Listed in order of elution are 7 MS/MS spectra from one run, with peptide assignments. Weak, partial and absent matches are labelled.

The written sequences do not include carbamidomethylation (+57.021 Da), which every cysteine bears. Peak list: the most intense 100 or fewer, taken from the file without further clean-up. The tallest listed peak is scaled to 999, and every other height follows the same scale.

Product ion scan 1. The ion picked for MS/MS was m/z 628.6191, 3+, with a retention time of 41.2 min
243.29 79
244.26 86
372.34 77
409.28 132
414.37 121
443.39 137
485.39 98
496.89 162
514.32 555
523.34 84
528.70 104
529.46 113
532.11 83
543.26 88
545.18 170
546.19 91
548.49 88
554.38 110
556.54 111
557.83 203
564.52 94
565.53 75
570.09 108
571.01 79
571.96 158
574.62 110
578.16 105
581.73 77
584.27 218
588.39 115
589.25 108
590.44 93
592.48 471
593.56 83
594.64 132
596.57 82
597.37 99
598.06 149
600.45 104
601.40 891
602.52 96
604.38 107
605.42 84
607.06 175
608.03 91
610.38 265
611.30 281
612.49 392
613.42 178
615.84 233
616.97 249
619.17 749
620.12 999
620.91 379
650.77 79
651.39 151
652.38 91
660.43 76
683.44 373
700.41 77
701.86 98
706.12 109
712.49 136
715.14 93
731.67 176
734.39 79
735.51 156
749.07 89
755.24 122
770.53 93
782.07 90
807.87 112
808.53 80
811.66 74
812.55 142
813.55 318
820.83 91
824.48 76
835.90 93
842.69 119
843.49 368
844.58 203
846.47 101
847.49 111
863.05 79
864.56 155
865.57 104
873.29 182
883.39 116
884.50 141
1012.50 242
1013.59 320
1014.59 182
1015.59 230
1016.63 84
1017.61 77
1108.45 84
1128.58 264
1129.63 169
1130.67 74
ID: ASYYVVSGNDPAN[+0.9840]GEPSR
Reliability: 90%
Calculated mass: 1882.8333 Da
What each peak is:
243.29 → b4²⁺
485.39 → b4
529.46 → y10²⁺
545.18 → y5
557.83 → y11²⁺
584.27 → b5
592.48 → y12-H2O²⁺
601.40 → y12²⁺
650.77 → y13²⁺
660.43 → y6
683.44 → b6
700.41 → y14²⁺
770.53 → b7
782.07 → y15²⁺

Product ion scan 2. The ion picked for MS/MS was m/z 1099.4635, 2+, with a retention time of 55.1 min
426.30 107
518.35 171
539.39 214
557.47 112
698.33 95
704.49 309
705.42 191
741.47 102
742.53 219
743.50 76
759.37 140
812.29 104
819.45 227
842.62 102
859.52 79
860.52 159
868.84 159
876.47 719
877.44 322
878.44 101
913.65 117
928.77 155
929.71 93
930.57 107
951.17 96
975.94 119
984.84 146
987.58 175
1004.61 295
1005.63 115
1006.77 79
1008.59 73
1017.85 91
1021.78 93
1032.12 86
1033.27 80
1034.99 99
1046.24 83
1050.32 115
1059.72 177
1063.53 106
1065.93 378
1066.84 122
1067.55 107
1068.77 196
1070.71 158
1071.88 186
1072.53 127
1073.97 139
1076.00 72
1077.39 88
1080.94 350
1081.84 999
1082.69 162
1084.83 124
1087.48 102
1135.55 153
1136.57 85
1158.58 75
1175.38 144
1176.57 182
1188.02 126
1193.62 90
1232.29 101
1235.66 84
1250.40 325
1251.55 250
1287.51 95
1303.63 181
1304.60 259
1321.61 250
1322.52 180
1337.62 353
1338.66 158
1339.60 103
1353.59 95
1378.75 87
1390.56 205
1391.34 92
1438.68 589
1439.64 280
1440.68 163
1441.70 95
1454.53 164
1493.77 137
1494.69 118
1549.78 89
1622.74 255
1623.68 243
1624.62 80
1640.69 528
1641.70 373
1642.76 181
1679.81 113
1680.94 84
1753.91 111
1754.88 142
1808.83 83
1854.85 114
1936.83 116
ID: DNLTLW[+15.9949]TSDMQ[+0.9840]GDGEEQNK
Reliability: 75%
Also possible: DNLTLWTSDM[+15.9949]QGDGEEQNK picked at isotope +1 (confidence 20%)
What each peak is for the leading candidate:
426.30 → b4-H2O
518.35 → y4
539.39 → b5-H2O
557.47 → b5
704.49 → y6
741.47 → b6-H2O
759.37 → b6
819.45 → y7
859.52 → y8-NH3
860.52 → b7
876.47 → y8
877.44 → y8+i
930.57 → b8-NH3
1136.57 → y10
1176.57 → b10-NH3
1193.62 → b10
1251.55 → y11
1304.60 → b11-H2O
1321.61 → y12-NH3
1322.52 → y12-NH3+i
1439.64 → y13
1440.68 → y13+i
1641.70 → y14
1642.76 → y14+i
1754.88 → y15

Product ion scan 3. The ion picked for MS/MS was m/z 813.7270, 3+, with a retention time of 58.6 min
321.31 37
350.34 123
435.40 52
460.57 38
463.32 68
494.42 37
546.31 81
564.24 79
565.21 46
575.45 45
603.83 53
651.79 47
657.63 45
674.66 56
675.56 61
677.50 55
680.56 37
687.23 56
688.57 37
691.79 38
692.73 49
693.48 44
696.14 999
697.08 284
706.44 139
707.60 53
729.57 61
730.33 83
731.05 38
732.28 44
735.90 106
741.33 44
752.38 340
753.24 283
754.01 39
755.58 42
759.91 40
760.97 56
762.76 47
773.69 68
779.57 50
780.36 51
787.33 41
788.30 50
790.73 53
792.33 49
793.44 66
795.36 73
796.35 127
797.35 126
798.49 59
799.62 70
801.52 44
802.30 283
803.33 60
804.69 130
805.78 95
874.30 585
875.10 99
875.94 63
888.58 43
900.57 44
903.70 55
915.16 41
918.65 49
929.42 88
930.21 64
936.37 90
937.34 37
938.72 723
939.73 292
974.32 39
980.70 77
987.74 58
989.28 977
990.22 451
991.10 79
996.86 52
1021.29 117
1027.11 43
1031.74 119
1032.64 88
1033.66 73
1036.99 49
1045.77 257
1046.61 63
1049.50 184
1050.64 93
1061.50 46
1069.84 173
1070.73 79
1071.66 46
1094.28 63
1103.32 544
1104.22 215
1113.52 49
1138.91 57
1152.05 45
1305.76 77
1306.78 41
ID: YADLTEDQLPSCE[+14.0157]SLKDTIAR
Reliability: 65%
Also possible: YADLTEDQLPSCESLK[+14.0157]DTIAR (confidence 20%)
The site of the modification is ambiguous.
What each peak is for the leading candidate:
350.34 → b3
463.32 → b4
546.31 → b5-H2O
564.24 → b5
575.45 → y5
603.83 → y10²⁺
696.14 → y12²⁺
735.90 → y19³⁺
752.38 → y13²⁺
874.30 → y15²⁺
929.42 → y16-H2O²⁺
936.37 → b8
937.34 → b8+i
938.72 → y16²⁺
989.28 → y17²⁺
1045.77 → y18²⁺
1049.50 → b9
1050.64 → b9+i
1103.32 → y19²⁺

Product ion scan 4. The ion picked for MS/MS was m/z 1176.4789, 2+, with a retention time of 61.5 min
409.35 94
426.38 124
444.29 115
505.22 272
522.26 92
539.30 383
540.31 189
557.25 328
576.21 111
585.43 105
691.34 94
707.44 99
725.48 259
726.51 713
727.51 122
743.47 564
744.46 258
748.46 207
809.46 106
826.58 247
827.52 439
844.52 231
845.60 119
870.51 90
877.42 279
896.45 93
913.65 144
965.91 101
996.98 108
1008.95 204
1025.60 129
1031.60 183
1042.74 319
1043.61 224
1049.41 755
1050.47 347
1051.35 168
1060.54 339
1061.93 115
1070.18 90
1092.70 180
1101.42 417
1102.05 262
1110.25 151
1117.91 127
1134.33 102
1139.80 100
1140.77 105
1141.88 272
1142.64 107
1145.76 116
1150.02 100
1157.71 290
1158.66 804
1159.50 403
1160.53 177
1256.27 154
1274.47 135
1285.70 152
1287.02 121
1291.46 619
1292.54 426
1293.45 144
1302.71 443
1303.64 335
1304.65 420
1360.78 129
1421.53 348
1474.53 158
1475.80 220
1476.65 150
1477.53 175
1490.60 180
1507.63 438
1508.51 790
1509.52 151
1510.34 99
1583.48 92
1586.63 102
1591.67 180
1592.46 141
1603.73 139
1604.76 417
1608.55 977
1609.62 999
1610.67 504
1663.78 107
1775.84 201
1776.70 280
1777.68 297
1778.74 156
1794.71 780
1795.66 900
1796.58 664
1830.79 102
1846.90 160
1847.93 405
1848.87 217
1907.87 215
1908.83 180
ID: DNLTLWTSEN[+0.9840]QGDEGDAGEGEN
Reliability: 85%
Also possible: DNLTLWTSENQ[+0.9840]GDEGDAGEGEN (confidence 10%)
The site of the modification is ambiguous.
Calculated mass: 2350.9309 Da
What each peak is for the leading candidate:
444.29 → b4
505.22 → y5
539.30 → b5-H2O
557.25 → b5
576.21 → y6
691.34 → y7
725.48 → b6-H2O
743.47 → b6
744.46 → b6+i
748.46 → y8
827.52 → b7-NH3
844.52 → b7
845.60 → b7+i
877.42 → y9
1049.41 → y11
1050.47 → y11+i
1060.54 → b9
1274.47 → y13-H2O
1285.70 → b11-H2O
1292.54 → y13
1293.45 → y13+i
1360.78 → b12
1421.53 → y14
1475.80 → b13
1476.65 → b13+i
1490.60 → y15-H2O
1508.51 → y15
1509.52 → y15+i
1586.63 → b14-H2O
1604.76 → b14
1609.62 → y16
1610.67 → y16+i
1776.70 → b16
1795.66 → y17
1796.58 → y17+i
1830.79 → b17-NH3
1847.93 → b17
1848.87 → b17+i

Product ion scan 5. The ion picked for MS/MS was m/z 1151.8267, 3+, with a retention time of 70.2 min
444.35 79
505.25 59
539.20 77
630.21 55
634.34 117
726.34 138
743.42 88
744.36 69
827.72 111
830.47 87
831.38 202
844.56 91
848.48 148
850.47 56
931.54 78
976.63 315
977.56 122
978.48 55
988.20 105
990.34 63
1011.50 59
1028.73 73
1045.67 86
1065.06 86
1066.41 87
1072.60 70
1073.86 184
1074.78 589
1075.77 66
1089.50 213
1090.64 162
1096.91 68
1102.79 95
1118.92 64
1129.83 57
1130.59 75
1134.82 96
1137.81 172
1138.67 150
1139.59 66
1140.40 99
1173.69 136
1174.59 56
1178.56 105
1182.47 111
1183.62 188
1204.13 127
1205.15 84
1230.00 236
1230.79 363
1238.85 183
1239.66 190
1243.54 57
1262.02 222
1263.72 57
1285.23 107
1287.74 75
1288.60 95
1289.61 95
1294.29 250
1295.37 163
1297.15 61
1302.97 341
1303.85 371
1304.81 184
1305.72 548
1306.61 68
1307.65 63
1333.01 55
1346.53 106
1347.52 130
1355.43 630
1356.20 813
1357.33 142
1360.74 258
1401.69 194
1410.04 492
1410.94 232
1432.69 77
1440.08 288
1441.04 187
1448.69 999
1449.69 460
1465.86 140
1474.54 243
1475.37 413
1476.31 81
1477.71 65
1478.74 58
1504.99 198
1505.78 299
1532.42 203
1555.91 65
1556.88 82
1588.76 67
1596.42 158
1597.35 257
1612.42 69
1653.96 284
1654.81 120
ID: DNLTLWTSDMQGDGEEQ[+0.9840]NKEALQDVEDENQ picked at isotope +1
Reliability: 85%
Also possible: DNLTLWTSDMQGDGEEQNKEALQ[+0.9840]DVEDENQ picked at isotope +1 (confidence 5%)
Calculated mass: 3451.4481 Da
What each peak is for the leading candidate:
444.35 → b4
505.25 → y4
634.34 → y5
743.42 → b6
830.47 → y7-H2O
844.56 → b7
848.48 → y7
931.54 → b8
976.63 → y8
977.56 → y8+i
1072.60 → y9-NH3
1074.78 → y19²⁺
1089.50 → y9
1090.64 → y9+i
1173.69 → b21-H2O²⁺
1182.47 → b21²⁺
1204.13 → y21²⁺
1287.74 → b11-H2O
1288.60 → b11-NH3
1294.29 → b23-H2O²⁺
1302.97 → b23²⁺
1305.72 → b11
1306.61 → b11+i
1355.43 → y24²⁺
1360.74 → b24²⁺
1410.04 → b25²⁺
1448.69 → y25²⁺
1465.86 → b26-H2O²⁺
1477.71 → b13
1478.74 → b13+i
1532.42 → b27²⁺
1555.91 → y27²⁺
1612.42 → y28²⁺
1653.96 → b29²⁺

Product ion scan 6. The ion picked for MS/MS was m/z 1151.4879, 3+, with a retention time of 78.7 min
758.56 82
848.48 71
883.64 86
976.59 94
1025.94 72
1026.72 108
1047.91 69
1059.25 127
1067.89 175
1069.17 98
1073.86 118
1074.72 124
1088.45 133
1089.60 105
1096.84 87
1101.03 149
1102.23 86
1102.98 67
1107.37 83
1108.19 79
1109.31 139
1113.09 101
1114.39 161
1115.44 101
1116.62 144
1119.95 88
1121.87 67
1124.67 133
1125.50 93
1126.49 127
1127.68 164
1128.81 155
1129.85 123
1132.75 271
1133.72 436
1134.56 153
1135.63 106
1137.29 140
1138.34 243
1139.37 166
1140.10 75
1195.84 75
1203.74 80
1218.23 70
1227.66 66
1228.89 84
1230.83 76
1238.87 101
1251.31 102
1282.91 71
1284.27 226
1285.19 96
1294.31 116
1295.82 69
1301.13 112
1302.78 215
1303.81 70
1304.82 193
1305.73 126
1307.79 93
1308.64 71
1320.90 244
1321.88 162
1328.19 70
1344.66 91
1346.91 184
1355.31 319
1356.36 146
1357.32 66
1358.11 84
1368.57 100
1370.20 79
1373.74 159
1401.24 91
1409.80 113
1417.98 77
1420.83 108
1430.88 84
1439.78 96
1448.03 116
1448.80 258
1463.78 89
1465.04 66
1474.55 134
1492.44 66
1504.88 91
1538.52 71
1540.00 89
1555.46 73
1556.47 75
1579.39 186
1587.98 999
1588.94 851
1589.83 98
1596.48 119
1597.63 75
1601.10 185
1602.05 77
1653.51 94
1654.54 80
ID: DNLTLWTSDMQGDGEEQN[+0.9840]KEALQDVEDENQ
Reliability: 50%
Also possible: DNLTLWTSDMQGDGEEQ[+0.9840]NKEALQDVEDENQ (confidence 20%); DN[+0.9840]LTLWTSDMQGDGEEQNKEALQDVEDENQ (confidence 10%); DNLTLWTSDMQ[+0.9840]GDGEEQNKEALQDVEDENQ (confidence 5%)
The site of the modification is ambiguous.
What each peak is for the leading candidate:
848.48 → y7
1074.72 → y19²⁺
1344.66 → b12-H2O
1355.31 → y24²⁺
1448.80 → y25²⁺
1474.55 → b26²⁺
1587.98 → b28-H2O²⁺

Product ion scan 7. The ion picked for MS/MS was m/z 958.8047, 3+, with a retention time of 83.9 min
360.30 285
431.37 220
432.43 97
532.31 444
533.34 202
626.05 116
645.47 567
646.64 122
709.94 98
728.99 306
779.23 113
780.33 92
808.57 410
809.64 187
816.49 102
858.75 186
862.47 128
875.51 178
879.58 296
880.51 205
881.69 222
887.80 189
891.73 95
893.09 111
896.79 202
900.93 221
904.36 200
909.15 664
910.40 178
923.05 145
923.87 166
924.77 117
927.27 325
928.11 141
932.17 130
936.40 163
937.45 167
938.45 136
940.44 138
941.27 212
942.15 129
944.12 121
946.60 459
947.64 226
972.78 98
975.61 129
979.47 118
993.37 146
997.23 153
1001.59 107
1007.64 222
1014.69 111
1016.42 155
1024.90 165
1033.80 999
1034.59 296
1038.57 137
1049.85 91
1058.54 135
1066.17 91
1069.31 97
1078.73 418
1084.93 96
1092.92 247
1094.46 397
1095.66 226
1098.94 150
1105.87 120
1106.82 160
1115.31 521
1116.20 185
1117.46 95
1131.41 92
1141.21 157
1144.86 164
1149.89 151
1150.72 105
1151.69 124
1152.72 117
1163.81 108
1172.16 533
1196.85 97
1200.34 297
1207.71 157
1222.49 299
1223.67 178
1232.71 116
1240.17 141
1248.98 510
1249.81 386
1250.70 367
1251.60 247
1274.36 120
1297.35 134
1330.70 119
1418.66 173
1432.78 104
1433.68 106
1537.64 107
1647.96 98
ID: CGM[+15.9949]TTVLTLTGVSSLEEAQAYLTAGQR picked at isotope +1
Reliability: 99%
Calculated mass: 2872.3947 Da
What each peak is:
360.30 → y3
431.37 → y4
532.31 → y5
533.34 → y5+i
645.47 → y6
646.64 → y6+i
808.57 → y7
809.64 → y7+i
879.58 → y8
941.27 → y18²⁺
1007.64 → y9
1033.80 → b20²⁺
1078.73 → y10
1094.46 → b10
1095.66 → b10+i
1115.31 → b21²⁺
1151.69 → b11
1207.71 → y11
1232.71 → b12-H2O
1248.98 → b24-H2O²⁺

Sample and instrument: Source organism: Mus musculus. Experimental condition: run type: fraction series; material: brain; extract: whole proteome, in-gel tryptic digest; fraction: 10. The digest was prepared with trypsin. Mass spectrometer: LTQ Orbitrap. Fragmentation method: CID. Fragment masses are of low resolution, good to about 0.5 m/z.